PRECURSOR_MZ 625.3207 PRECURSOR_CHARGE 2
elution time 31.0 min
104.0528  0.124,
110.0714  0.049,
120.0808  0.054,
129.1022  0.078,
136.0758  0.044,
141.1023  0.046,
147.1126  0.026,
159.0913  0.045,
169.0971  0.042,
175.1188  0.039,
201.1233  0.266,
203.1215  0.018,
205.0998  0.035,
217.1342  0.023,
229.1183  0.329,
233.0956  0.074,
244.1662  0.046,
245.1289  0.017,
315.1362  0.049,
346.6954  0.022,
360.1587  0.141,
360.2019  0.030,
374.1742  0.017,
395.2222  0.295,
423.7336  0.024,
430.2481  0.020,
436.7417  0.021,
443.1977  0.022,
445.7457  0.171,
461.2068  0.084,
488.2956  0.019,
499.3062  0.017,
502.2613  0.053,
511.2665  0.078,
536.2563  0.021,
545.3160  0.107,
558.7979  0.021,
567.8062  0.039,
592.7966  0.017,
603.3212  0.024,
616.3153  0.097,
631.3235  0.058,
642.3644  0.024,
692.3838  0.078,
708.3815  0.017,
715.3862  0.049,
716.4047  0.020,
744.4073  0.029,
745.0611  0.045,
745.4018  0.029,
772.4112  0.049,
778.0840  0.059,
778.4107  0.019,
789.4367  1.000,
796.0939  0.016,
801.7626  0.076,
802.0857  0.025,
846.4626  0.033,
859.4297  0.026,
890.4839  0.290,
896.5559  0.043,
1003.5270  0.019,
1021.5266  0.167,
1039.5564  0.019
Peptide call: DLMTPFGKGQR - very strong
Chemical formula: C54H88N16O16S
Precursor error: -1.3 ppm
Bonds covered: 9 of 10
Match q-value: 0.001
Protein: Transcription termination factor Rho (rho, B2UR37)
Location: 220-230
Protein's organism: Akkermansia muciniphila
Measured neutral mass: 1248.627 Da
Fragment annotation: 104.0528 is Imm-M | 120.0808 is Imm-F | 175.1188 is y1 | 201.1233 is a2 | 205.0998 is internal-MT-CO | 217.1342 is internal-PF-CO | 229.1183 is b2 | 233.0956 is internal-MT | 245.1289 is internal-PF | 346.6954 is y6^2 | 360.1587 is b3 | 360.2019 is y3 | 395.2222 is y7^2 | 430.2481 is internal-PFGK | 436.7417 is y8-H2O^2 | 443.1977 is b4-H2O | 445.7457 is y8^2 | 461.2068 is b4 | 488.2956 is y4 | 502.2613 is y9-H2O^2 | 511.2665 is y9^2 | 545.3160 is y5 | 558.7979 is y10-H2O^2 | 567.8062 is y10^2 | 616.3153 is precursor-H2O^2 | 692.3838 is y6 | 772.4112 is y7-NH3 | 789.4367 is y7 | 890.4839 is y8 | 1021.5266 is y9

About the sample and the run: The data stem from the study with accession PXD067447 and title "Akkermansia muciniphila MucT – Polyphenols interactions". The sample material stems from Akkermansia muciniphila ATCC BAA-835. Proteins were subjected to digestion with trypsin. Acquisition: HCD on Orbitrap Exploris 480.